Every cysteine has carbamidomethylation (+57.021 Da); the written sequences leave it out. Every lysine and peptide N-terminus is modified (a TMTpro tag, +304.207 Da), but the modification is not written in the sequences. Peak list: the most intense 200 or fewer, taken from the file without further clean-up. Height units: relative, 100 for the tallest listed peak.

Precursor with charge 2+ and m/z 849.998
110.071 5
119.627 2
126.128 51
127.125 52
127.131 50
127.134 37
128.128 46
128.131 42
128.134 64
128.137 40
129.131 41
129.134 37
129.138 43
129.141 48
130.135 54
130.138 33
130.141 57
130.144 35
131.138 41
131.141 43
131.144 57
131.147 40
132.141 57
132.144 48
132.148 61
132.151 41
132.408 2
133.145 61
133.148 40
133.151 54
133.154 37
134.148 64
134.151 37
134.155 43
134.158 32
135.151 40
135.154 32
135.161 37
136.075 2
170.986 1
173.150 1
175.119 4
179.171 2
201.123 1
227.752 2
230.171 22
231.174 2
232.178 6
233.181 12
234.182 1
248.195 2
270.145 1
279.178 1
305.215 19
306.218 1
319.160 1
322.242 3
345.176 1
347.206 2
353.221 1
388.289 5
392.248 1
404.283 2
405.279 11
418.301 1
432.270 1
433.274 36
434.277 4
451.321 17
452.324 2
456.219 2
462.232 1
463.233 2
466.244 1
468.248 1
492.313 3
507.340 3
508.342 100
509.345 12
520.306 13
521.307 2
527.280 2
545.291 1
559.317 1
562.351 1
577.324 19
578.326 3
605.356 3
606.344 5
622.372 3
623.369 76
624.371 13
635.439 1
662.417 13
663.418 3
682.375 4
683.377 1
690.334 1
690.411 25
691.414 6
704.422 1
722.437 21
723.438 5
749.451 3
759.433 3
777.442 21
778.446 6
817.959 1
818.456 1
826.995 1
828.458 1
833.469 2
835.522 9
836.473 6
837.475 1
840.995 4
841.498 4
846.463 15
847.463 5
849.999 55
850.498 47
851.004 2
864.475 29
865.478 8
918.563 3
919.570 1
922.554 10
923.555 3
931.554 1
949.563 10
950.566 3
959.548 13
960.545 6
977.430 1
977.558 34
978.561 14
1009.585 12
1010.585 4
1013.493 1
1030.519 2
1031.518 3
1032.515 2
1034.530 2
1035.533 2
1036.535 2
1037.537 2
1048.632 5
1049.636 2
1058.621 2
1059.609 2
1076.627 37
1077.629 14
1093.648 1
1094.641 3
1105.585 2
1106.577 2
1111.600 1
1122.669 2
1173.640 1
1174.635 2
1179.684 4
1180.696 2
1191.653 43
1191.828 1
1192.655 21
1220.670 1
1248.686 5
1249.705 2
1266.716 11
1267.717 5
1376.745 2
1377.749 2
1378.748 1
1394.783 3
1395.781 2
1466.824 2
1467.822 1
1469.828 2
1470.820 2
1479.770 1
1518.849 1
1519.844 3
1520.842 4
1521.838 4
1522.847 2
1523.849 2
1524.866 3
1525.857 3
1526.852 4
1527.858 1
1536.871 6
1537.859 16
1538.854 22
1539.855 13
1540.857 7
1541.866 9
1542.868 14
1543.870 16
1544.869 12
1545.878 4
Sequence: QSGLSSLVN(deam)GK
Assignment confidence: near certain
Could also be: none
Modifications: deamidation on N9 | Matched intensity: 89% | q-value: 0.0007 | Protein's organism: Homo sapiens | Stretches of unproven order: none
What each peak is:
* 126.128 = reporter ion
* 127.125 = reporter ion
* 127.131 = reporter ion
* 127.134 = reporter ion
* 128.128 = reporter ion
* 128.131 = reporter ion
* 128.134 = reporter ion
* 128.137 = reporter ion
* 129.131 = reporter ion
* 129.134 = reporter ion
* 129.138 = reporter ion
* 129.141 = reporter ion
* 130.135 = reporter ion
* 130.138 = reporter ion
* 130.141 = reporter ion
* 130.144 = reporter ion
* 131.138 = reporter ion
* 131.141 = reporter ion
* 131.144 = reporter ion
* 131.147 = reporter ion
* 132.141 = reporter ion
* 132.144 = reporter ion
* 132.148 = reporter ion
* 132.151 = reporter ion
* 133.145 = reporter ion
* 133.148 = reporter ion
* 133.151 = reporter ion
* 133.154 = reporter ion
* 134.148 = reporter ion
* 134.151 = reporter ion
* 134.155 = reporter ion
* 134.158 = reporter ion
* 135.151 = reporter ion
* 135.154 = reporter ion
* 135.161 = reporter ion
* 201.123 = int. LS
* 305.215 = tag ion
* 306.218 = tag ion 13C
* 345.176 = int. SGLS
* 405.279 = a1
* 433.274 = b1
* 434.277 = b1 13C
* 451.321 = y1
* 452.324 = y1 13C
* 492.313 = a2
* 508.342 = y2
* 509.345 = y2 13C
* 520.306 = b2
* 521.307 = b2 13C
* 559.317 = b3-H2O
* 577.324 = b3
* 578.326 = b3 13C
* 605.356 = y3-H2O
* 606.344 = y3-NH3
* 623.369 = y3
* 624.371 = y3 13C
* 662.417 = a4
* 663.418 = a4 13C
* 690.411 = b4
* 691.414 = b4 13C
* 704.422 = y4-H2O
* 722.437 = y4
* 723.438 = y4 13C
* 749.451 = a5
* 759.433 = b5-H2O
* 777.442 = b5
* 778.446 = b5 13C
* 835.522 = y5
* 840.995 = parent-H2O(2+)
* 841.498 = parent-H2O(2+) 13C
* 846.463 = b6-H2O
* 847.463 = b6-H2O 13C
* 849.999 = parent(2+)
* 850.498 = parent(2+) 13C
* 851.004 = parent(2+) 13C2
* 864.475 = b6
* 865.478 = b6 13C
* 922.554 = y6
* 923.555 = y6 13C
* 949.563 = a7
* 950.566 = a7 13C
* 959.548 = b7-H2O
* 960.545 = b7-H2O 13C
* 977.558 = b7
* 978.561 = b7 13C
* 1009.585 = y7
* 1010.585 = y7 13C
* 1048.632 = a8
* 1049.636 = a8 13C
* 1058.621 = b8-H2O
* 1059.609 = b8-NH3
* 1076.627 = b8
* 1077.629 = b8 13C
* 1122.669 = y8
* 1173.640 = b9-H2O
* 1174.635 = b9-NH3
* 1179.684 = y9
* 1180.696 = y9 13C
* 1191.653 = b9
* 1192.655 = b9 13C
* 1248.686 = b10
* 1249.705 = y10-NH3
* 1266.716 = y10
* 1267.717 = y10 13C

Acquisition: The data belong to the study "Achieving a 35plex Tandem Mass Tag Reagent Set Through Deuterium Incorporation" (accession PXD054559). Species of origin: Homo sapiens. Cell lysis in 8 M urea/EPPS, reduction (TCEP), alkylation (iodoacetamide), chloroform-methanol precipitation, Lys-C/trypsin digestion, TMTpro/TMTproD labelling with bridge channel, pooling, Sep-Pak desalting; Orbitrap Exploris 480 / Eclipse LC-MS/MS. Cleaved with trypsin. Fragmentation type: HCD.